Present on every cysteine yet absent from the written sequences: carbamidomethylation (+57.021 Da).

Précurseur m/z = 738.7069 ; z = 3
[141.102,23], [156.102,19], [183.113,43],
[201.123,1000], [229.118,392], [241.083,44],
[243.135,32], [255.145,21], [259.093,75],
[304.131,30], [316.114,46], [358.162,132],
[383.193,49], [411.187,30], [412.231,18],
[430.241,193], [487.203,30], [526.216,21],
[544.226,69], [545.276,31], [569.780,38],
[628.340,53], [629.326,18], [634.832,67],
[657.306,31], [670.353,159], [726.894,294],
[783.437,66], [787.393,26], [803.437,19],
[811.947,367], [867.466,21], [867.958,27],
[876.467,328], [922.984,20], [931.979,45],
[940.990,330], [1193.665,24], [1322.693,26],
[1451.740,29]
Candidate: unknown
Precursor neutral mass: 2213.099 Da

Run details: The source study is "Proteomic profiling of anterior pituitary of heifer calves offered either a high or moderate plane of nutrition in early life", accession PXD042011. The sample was obtained from Bos taurus. Recorded for this sample: material: anterior pituitary; treatment: high plane of nutrition; time: 21 weeks of age. The protease here was trypsin. Mass spectrometer Q Exactive HF, fragmentation HCD.